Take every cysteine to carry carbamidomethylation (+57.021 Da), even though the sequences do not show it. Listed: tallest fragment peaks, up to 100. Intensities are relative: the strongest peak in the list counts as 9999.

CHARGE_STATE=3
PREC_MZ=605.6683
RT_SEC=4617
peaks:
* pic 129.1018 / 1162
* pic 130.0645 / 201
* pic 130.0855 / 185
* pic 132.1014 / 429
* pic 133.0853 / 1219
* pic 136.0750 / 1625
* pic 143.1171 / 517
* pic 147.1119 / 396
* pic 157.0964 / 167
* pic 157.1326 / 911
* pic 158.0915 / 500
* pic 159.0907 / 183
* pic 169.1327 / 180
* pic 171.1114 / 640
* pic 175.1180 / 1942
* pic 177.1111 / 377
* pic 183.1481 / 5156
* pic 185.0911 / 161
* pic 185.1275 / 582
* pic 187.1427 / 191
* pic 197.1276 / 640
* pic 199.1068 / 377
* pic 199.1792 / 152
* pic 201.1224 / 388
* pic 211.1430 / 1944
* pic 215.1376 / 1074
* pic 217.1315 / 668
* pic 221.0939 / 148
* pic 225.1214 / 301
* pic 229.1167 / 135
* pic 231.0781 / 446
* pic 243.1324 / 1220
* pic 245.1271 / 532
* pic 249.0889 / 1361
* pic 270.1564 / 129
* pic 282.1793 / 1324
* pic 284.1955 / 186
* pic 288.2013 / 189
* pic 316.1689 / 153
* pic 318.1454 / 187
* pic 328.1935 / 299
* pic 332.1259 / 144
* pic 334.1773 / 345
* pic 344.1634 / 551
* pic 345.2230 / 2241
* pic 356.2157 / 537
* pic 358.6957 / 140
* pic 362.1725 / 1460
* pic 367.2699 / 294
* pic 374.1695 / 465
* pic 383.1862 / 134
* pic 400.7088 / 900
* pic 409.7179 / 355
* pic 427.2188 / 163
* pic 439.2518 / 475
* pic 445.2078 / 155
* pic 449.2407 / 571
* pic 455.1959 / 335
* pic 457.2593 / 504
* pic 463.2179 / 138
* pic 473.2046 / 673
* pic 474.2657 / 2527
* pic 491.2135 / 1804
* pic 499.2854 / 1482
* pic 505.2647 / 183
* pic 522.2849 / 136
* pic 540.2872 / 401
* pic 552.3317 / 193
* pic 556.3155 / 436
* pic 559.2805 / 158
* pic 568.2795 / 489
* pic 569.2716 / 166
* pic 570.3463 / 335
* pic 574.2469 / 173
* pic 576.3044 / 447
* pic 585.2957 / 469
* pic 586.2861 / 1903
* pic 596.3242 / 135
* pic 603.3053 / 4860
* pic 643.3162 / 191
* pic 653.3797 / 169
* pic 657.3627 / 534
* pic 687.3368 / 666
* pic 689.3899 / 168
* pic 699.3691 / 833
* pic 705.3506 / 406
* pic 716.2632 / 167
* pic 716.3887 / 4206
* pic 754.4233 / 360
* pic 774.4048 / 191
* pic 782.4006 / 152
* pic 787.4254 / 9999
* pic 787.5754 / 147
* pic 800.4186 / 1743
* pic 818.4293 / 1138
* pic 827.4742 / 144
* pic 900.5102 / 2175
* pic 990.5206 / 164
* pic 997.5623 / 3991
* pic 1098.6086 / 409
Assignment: M[Oxidation]TIELITPIAIEEGLR
Assignment confidence: 99%
Modifications: oxidation on M1
Monoisotopic mass: 1813.9859 Da
Error: -1.6 ppm
Share of listed intensity explained: 77%
Bonds covered: 13 of 15
Observed mass: 1813.983 Da
Stretches of unproven order: M1-T2
Peak labels: int(GL-CO) at 143.1171 | int(IA-CO) at 157.1326 | y1-NH3 at 158.0915 | int(GL) at 171.1114 | y1 at 175.1180 | int(PI-CO) at 183.1481 | b2-CH4SO at 185.0911 | int(IA) at 185.1275 | int(TI-CO) at 187.1427 | int(TI-H2O) at 197.1276 | int(TP) at 199.1068 | int(PI) at 211.1430 | int(TI) at 215.1376 | a2 at 221.0939 | int(IE-H2O) at 225.1214 | b2-H2O at 231.0781 | int(IE) at 243.1324 | b2 at 249.0889 | int(PIA) at 282.1793 | y2 at 288.2013 | y3-NH3 at 328.1935 | a3 at 334.1773 | b3-H2O at 344.1634 | y3 at 345.2230 | int(IEL) at 356.2157 | y6++ at 358.6957 | b3 at 362.1725 | b4-CH4SO at 427.2188 | int(TIEL) at 457.2593 | a4 at 463.2179 | b4-H2O at 473.2046 | y4 at 474.2657 | b4 at 491.2135 | y9++ at 499.2854 | y5-H2O at 585.2957 | b5-H2O at 586.2861 | y5 at 603.3053 | b6-CH4SO at 653.3797 | b6-H2O at 699.3691 | y6 at 716.3887 | y7 at 787.4254 | b7-H2O at 800.4186 | b7 at 818.4293 | y8 at 900.5102 | y9 at 997.5623 | y10 at 1098.6086

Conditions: This one is from Moorella thermoacetica ATCC 39073. Sample conditions: strain: ATCC 39073; material: spores; treatment: sporulation at 55 °C; medium: meat liver agar; extract: total spore protein extract. enzyme=trypsin. Spectra were acquired by HCD fragmentation; the instrument was Exactive Plus.